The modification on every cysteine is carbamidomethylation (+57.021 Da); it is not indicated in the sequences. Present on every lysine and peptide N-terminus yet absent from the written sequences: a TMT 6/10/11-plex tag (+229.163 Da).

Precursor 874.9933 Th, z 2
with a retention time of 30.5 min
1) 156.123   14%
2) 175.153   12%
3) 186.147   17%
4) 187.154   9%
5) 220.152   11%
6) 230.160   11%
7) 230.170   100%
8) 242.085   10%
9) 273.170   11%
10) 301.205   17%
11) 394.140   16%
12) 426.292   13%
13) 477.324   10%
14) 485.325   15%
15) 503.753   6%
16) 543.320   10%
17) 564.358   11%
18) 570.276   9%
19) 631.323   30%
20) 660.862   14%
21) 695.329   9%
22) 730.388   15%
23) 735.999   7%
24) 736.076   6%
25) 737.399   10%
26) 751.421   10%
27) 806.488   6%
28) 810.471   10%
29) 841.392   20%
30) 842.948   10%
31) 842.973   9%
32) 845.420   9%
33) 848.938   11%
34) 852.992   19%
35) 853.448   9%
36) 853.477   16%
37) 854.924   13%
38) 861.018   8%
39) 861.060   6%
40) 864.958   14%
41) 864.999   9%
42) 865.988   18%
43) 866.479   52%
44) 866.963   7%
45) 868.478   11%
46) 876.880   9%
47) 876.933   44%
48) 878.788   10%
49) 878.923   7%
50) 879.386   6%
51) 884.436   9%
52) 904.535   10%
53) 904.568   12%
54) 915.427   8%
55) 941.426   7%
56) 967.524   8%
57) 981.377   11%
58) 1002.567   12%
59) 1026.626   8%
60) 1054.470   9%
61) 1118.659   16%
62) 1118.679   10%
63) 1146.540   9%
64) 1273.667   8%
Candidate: ATNDVDVQLSTK (0.99)
Molecular formula: C69[13C]8H131N17[15N]2O26
Theoretical neutral mass: 1747.9722 Da
Mass error: -0.1 ppm
Share of listed intensity explained: 34%
Backbone bonds with an ion: 6 of 11
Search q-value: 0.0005
Precursor neutral mass: 1747.972 Da
Order not shown by the fragments: T2-D4, V7-L9, T11-K12
Labelled peaks: 230.170: whole tag | 301.205: b1 | 477.324: y2 | 564.358: y3 | 631.323: b4 | 730.388: b5 | 845.420: b6 | 865.988: prec-H2O++ | 866.479: prec-NH3++ | 904.568: y6 | 1002.567: y7-NH3 | 1118.659: y8

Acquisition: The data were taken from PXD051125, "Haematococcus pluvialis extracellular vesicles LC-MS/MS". The sample: organism: Haematococcus pluvialis; material: extracellular vesicles from culture medium; treatment: high light (350 µmol/m2/s) and sodium acetate (45 mM) stress; extract: exosome protein extraction kit, tryptic peptides; method: TMT labelling, HPLC fractionation, LC-MS/MS. Digestion of the proteins employed trypsin.